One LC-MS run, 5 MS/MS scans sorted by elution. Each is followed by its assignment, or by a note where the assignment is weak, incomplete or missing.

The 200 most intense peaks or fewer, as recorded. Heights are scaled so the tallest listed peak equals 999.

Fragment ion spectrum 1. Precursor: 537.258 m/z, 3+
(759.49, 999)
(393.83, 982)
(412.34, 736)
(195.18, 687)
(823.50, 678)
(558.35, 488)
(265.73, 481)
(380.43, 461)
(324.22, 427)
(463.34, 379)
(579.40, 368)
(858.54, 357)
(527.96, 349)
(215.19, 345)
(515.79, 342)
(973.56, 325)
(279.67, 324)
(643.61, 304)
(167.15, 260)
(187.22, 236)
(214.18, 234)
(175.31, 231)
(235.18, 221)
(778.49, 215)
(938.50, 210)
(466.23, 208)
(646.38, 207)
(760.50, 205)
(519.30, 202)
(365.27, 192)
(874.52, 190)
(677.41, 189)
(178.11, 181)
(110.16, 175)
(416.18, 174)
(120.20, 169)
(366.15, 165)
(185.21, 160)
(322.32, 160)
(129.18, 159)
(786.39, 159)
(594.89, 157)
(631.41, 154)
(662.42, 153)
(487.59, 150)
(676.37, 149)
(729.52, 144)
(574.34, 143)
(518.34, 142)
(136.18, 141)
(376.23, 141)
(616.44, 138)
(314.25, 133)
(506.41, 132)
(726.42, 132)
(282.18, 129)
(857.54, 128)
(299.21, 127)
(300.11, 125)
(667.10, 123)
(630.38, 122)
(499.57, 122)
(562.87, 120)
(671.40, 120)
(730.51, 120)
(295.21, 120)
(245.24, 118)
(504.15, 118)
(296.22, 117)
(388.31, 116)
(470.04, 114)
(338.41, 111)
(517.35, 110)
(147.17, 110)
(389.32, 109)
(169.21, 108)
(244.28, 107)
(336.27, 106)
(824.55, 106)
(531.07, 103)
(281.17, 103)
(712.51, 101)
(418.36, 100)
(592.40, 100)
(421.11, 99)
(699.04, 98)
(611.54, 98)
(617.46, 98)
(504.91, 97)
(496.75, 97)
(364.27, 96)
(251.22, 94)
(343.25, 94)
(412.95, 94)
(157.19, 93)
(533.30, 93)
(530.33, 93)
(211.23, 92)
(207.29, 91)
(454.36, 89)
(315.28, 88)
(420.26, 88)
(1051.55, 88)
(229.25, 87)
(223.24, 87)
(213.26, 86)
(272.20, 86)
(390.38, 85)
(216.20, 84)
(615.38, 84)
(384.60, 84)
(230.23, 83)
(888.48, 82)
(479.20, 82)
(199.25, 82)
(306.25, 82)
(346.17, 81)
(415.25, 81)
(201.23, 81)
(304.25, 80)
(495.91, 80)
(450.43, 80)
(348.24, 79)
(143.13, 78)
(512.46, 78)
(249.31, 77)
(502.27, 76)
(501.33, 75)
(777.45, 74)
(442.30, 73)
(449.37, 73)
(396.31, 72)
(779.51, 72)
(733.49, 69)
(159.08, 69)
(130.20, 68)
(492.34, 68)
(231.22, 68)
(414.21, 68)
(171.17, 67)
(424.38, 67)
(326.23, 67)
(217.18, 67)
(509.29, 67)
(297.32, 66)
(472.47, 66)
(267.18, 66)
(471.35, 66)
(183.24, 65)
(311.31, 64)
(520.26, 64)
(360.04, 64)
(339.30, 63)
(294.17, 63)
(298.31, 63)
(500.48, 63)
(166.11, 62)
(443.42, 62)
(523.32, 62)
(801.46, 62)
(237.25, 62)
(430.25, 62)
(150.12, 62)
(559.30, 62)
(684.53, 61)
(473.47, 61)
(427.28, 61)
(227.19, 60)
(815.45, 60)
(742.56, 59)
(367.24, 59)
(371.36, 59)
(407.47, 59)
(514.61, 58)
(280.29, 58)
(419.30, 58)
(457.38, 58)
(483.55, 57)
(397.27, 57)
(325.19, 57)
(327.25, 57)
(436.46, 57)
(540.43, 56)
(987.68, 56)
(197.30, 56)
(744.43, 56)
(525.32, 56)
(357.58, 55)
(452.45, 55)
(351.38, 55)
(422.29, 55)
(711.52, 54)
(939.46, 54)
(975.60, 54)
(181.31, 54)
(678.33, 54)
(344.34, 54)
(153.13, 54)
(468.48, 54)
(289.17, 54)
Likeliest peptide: GHEPHIDPM[+15.9949]LQYR isolated at M+1, 99%
Monoisotopic mass: 1607.7515 Da | Intensity explained: 28% | Bond coverage: 9 of 12 | Observed mass: 1608.752 Da (M+1 peak)
Assignments:
393.83 → b7++
412.34 → y6++
195.18 → b2
823.50 → y6
558.35 → b5
324.22 → b3
579.40 → y4
515.79 → b9++
279.67 → b5++
643.61 → y10++
167.15 → a2
938.50 → y7
466.23 → y3
110.16 → H immonium
786.39 → b7
594.89 → y9++
136.18 → Y immonium
726.42 → y5
671.40 → b6
470.04 → y7++
336.27 → b6++
824.55 → y6 isotope
157.19 → y1-H2O
1051.55 → y8
442.30 → b8++
559.30 → b5 isotope
939.46 → y7 isotope

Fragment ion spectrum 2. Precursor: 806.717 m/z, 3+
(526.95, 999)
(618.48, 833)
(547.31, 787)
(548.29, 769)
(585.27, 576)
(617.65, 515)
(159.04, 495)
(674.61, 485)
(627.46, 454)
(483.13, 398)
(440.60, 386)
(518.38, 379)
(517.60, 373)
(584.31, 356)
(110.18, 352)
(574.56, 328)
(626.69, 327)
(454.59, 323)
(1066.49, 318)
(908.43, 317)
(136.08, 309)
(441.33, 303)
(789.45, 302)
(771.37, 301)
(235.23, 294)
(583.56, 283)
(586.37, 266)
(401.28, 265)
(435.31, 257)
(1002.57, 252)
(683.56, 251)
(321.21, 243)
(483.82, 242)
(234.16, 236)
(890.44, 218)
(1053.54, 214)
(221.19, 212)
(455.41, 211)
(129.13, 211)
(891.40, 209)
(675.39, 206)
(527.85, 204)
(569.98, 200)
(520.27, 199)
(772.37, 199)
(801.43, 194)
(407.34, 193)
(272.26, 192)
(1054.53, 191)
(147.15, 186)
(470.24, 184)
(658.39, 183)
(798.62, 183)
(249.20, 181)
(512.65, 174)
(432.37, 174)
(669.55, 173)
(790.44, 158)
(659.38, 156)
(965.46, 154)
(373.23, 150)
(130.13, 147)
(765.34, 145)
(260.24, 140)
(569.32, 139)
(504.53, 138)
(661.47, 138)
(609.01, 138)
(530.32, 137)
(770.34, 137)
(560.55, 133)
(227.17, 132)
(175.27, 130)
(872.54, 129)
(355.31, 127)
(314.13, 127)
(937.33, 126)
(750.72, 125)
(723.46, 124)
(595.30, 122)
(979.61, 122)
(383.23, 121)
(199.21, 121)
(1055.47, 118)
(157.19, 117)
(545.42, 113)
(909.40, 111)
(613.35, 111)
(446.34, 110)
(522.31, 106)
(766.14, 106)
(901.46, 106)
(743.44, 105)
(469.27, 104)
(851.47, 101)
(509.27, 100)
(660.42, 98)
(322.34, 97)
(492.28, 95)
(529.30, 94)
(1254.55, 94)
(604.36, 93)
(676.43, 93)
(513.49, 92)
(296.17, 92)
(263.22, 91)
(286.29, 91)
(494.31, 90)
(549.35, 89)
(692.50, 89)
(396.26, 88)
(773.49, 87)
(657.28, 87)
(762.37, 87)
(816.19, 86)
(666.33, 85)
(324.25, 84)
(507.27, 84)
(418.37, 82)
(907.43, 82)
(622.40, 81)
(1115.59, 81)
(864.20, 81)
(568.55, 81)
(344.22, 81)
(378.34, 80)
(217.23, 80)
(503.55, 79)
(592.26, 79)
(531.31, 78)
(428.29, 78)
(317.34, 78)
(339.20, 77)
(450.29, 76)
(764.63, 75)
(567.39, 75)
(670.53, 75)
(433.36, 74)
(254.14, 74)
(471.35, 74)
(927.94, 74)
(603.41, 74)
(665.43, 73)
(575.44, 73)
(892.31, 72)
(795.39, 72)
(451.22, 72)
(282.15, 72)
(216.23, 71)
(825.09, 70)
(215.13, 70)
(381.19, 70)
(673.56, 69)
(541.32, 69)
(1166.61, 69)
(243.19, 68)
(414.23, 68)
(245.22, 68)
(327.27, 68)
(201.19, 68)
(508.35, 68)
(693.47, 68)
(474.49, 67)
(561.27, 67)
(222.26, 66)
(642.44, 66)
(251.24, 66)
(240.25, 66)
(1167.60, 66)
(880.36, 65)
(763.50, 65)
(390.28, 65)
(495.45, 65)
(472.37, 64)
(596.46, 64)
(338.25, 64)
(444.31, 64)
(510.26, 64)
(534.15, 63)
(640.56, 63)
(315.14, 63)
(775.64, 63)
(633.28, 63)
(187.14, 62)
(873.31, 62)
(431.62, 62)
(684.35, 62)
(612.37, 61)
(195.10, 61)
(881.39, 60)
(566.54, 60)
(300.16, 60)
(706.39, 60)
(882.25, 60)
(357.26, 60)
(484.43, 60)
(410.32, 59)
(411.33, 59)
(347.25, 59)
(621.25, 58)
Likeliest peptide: RPTN[+0.9840]DWHGSLSLYTNQPESSK, 90%
Monoisotopic mass: 2417.1248 Da | Intensity explained: 31% | Bond coverage: 19 of 20 | Observed mass: 2417.129 Da
Assignments:
526.95 → b9++
547.31 → y5
585.27 → b5
159.04 → W immonium
627.46 → y11++
483.13 → b8++
110.18 → H immonium
626.69 → b11++
454.59 → b7++
908.43 → b7
136.08 → Y immonium
789.45 → y7
771.37 → b6
586.37 → b5 isotope
683.56 → b12++
321.21 → y3
234.16 → y2
890.44 → y8
1053.54 → y9
129.13 → a1 or y1-H2O
675.39 → y6
147.15 → y1
470.24 → b4
790.44 → y7 isotope
965.46 → b8
530.32 → y5-NH3
872.54 → b15++
355.31 → b3
909.40 → b7 isotope
529.30 → y5-H2O
676.43 → y6 isotope
450.29 → y4
254.14 → b2
471.35 → b4 isotope
1166.61 → y10
327.27 → a3

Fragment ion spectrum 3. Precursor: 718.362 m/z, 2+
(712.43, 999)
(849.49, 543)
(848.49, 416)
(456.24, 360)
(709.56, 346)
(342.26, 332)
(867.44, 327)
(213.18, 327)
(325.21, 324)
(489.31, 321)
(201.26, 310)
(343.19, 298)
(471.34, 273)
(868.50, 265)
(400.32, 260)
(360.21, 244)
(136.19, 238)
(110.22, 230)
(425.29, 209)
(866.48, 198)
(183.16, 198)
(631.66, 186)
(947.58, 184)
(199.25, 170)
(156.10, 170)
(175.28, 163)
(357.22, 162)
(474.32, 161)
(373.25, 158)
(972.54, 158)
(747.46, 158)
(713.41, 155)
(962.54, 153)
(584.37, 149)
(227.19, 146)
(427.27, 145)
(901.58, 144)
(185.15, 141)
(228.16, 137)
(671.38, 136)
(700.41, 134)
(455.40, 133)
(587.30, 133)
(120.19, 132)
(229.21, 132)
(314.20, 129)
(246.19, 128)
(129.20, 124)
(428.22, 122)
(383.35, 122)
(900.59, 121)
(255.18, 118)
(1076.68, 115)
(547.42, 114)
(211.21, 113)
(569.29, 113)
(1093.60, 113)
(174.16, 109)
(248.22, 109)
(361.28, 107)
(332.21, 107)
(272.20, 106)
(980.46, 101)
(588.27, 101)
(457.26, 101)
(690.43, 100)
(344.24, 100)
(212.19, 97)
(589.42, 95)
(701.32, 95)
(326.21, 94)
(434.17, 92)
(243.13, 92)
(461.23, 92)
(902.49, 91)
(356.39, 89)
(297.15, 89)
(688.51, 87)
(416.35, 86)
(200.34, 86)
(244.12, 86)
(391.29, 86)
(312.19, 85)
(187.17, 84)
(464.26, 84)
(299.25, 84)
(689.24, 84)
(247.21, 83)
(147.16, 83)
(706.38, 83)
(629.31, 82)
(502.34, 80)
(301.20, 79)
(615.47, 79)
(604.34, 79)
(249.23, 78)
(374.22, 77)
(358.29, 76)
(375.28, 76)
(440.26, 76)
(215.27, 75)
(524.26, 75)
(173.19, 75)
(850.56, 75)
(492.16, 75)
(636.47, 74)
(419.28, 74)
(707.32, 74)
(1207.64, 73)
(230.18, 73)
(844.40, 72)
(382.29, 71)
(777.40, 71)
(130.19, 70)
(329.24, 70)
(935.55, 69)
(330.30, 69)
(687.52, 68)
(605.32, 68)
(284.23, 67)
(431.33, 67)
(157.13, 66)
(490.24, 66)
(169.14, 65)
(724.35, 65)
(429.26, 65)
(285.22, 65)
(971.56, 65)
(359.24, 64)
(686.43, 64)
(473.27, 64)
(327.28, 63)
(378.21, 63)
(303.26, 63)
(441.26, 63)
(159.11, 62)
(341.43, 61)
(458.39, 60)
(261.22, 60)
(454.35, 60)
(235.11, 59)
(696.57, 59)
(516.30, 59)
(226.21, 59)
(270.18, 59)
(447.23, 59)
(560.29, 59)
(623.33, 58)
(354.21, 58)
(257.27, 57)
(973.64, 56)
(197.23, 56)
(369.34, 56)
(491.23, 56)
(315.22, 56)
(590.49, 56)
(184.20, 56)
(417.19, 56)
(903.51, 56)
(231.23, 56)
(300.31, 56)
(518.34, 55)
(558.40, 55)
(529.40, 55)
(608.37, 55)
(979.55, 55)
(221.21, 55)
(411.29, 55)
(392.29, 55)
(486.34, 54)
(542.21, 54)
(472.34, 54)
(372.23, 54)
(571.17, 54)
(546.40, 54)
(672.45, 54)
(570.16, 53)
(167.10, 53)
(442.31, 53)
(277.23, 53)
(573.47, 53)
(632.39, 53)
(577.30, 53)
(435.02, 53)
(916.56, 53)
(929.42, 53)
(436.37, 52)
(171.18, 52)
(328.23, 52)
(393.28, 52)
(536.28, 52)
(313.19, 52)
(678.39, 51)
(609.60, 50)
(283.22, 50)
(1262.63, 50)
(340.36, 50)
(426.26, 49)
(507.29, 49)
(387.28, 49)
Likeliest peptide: [+42.0106]-WNMLHPLETPR, 85%; alternatively something unlisted, 15%
Monoisotopic mass: 1434.7078 Da | Intensity explained: 25% | Bond coverage: 10 of 10 | Observed mass: 1434.709 Da
Assignments:
712.43 → y6
849.49 → y7
456.24 → b3-H2O
709.56 → precursor-H2O++
325.21 → b2-H2O
201.26 → a1
110.22 → H immonium
425.29 → y7++
175.28 → y1
474.32 → b3
373.25 → y3
713.41 → y6 isotope
962.54 → y8
587.30 → b4
255.18 → y2-NH3
547.42 → y9++
569.29 → b4-H2O
1093.60 → y9
272.20 → y2
706.38 → b5-H2O
502.34 → y4
615.47 → y5
850.56 → y7 isotope
1207.64 → y10
724.35 → b5
159.11 → W immonium
916.56 → b7-H2O

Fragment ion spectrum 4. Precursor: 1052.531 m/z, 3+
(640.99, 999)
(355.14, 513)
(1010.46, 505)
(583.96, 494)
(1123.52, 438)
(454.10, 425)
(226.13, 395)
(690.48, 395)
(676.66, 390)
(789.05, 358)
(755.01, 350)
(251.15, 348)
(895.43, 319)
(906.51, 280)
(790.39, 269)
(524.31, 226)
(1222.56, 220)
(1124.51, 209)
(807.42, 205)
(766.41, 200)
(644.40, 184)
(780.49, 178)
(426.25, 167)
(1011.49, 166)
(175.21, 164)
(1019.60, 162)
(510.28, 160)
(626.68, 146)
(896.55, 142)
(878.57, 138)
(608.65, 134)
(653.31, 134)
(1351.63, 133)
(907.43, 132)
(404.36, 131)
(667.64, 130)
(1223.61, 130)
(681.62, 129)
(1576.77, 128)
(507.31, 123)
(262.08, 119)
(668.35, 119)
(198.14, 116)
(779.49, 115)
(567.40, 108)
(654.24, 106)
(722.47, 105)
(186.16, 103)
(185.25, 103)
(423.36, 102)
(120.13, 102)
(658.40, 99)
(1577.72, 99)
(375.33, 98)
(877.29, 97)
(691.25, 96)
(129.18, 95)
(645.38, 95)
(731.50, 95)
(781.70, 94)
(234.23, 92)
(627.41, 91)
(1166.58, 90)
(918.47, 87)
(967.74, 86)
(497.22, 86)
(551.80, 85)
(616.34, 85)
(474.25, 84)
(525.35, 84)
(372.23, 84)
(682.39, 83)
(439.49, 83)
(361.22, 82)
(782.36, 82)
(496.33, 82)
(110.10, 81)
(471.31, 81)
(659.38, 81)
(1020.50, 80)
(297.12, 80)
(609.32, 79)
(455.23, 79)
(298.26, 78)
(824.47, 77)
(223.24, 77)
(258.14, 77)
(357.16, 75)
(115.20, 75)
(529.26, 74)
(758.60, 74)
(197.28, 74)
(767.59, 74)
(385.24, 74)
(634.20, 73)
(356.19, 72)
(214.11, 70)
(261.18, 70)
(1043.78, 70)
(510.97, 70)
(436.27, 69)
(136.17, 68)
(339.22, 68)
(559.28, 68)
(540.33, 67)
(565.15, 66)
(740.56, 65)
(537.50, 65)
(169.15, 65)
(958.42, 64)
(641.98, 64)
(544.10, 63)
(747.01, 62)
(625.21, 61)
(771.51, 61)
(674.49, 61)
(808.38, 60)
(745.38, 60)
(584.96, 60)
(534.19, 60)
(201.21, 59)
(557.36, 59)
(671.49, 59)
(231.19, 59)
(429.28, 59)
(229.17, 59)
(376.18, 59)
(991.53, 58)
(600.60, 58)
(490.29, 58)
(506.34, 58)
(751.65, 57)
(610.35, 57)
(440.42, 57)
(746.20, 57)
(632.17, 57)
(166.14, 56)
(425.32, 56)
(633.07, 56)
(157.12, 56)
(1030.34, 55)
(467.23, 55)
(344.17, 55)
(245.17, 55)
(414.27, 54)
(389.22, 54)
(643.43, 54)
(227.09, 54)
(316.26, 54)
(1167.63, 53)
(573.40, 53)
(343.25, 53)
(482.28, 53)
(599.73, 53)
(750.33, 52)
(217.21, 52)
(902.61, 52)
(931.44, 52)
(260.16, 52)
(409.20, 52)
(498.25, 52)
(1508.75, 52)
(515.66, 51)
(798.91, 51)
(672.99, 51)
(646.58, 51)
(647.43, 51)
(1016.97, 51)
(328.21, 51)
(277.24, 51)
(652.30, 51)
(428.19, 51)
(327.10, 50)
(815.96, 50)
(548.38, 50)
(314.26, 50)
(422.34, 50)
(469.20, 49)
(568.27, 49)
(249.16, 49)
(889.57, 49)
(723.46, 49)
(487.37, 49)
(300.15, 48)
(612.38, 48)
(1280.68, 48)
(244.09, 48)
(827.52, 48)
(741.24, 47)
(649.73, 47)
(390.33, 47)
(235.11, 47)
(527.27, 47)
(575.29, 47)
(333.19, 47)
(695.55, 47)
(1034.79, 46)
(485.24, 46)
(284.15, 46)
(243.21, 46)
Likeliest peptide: LHK[+57.0215]AHYVLM[+15.9949]NVEAPQEVIDELETTFR, 45%; alternatively LHKAH[+57.0215]YVLM[+15.9949]NVEAPQEVIDELETTFR, 30%; alternatively something unlisted, 25%
The peaks do not settle the modification site.
Observed mass: 3154.571 Da
Assignments (top candidate):
640.99 → b10++
1010.46 → y8
583.96 → b9++
1123.52 → y9
454.10 → b7++
690.48 → b11++
676.66 → y11++
789.05 → y13++
755.01 → b12++
251.15 → b2
895.43 → y7
906.51 → b7
790.39 → b13++ or b6-NH3
524.31 → y4
1222.56 → y10
1124.51 → y9 isotope
807.42 → b6
766.41 → y6
644.40 → b5
1011.49 → y8 isotope
175.21 → y1
1019.60 → b8
510.28 → b8++
896.55 → y7 isotope
653.31 → y5
1351.63 → y11
907.43 → b7 isotope
404.36 → b6++
1223.61 → y10 isotope
1576.77 → y13
507.31 → b4
423.36 → y3
120.13 → F immonium
1577.72 → y13 isotope
645.38 → b5 isotope
1166.58 → b9
967.74 → b16++
616.34 → a5
525.35 → y4 isotope
110.10 → H immonium
1020.50 → b8 isotope
824.47 → y14++
767.59 → y6 isotope
436.27 → b3
136.17 → Y immonium
808.38 → b6 isotope
490.29 → b4-NH3
157.12 → y1-H2O
1167.63 → b9 isotope
1508.75 → b12
1016.97 → b17++
1280.68 → b10

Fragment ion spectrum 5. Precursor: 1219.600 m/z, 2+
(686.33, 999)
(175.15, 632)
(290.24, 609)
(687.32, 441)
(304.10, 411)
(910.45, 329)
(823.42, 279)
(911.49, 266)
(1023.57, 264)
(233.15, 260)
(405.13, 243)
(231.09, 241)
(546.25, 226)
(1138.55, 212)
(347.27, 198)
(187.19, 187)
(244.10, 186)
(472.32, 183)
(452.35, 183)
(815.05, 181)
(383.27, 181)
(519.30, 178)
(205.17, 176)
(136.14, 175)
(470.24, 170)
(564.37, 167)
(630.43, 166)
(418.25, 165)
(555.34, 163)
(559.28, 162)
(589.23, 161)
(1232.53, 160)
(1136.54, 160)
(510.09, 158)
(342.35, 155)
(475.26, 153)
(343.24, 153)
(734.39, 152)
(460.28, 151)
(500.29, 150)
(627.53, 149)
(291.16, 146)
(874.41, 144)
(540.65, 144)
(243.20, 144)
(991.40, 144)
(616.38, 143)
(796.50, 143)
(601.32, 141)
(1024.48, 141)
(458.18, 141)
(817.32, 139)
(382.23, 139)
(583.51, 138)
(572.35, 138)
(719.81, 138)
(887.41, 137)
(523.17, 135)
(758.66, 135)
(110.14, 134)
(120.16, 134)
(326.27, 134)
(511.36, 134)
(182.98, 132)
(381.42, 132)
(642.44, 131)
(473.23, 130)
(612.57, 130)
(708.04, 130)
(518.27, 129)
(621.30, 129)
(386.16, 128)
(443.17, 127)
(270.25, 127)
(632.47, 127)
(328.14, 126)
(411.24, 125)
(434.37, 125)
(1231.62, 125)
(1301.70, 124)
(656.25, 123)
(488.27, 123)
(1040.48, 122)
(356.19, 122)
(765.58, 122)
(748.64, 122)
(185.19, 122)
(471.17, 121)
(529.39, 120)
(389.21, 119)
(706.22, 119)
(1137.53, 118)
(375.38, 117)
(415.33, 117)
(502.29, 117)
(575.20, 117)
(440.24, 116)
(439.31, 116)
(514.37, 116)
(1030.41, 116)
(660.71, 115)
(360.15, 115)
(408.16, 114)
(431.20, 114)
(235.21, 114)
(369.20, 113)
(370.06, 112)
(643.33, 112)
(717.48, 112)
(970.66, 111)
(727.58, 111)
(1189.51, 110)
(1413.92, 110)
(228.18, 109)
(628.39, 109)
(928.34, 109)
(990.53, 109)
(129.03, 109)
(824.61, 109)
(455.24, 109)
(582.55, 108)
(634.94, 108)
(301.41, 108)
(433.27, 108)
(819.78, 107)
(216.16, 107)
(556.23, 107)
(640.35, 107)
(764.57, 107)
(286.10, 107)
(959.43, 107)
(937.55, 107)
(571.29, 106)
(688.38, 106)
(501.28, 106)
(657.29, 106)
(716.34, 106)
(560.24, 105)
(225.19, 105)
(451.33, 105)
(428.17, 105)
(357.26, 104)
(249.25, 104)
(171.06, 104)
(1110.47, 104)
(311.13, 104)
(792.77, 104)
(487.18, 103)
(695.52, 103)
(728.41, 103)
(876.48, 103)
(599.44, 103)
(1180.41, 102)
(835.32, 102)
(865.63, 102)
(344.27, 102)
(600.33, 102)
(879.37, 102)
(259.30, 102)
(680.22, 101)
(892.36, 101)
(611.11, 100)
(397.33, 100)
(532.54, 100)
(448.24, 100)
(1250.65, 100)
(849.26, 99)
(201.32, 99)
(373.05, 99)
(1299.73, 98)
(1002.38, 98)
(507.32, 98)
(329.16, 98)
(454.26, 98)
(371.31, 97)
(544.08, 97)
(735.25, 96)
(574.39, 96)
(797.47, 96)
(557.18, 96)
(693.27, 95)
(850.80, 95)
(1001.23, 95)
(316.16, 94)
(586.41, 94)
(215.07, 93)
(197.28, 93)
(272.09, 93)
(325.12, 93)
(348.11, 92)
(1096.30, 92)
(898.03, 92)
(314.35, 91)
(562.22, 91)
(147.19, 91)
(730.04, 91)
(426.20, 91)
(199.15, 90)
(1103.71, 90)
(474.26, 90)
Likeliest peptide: TMAFLTSTFHYLLSHPAIDDR isolated at M+2, 90%
Monoisotopic mass: 2435.1944 Da | Intensity explained: 24% | Bond coverage: 14 of 20 | Observed mass: 2437.185 Da (M+2 peak)
Assignments:
686.33 → y6
175.15 → y1
290.24 → y2
687.32 → y6 isotope
304.10 → b3
910.45 → y8
823.42 → y7
1023.57 → y9
233.15 → b2
405.13 → y3
546.25 → b5-H2O
205.17 → a2
136.14 → Y immonium
564.37 → b5
589.23 → y5
1136.54 → y10
734.39 → b7-H2O
500.29 → y4-H2O
1024.48 → y9 isotope
110.14 → H immonium
120.16 → F immonium
518.27 → y4
824.61 → y7 isotope
286.10 → b3-H2O
1299.73 → y11
215.07 → b2-H2O

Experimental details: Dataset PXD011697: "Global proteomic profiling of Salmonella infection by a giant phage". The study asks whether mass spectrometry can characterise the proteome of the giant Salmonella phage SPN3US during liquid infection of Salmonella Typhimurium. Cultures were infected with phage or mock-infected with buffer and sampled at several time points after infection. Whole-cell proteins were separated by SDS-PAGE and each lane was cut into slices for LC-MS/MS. The sample: organism: Salmonella enterica serovar Typhimurium; material: cells; medium: M9CA medium with glucose. The protease used was trypsin. The instrument was Orbitrap Fusion Lumos. Fragments were measured at unit resolution, so match them within 0.5 m/z.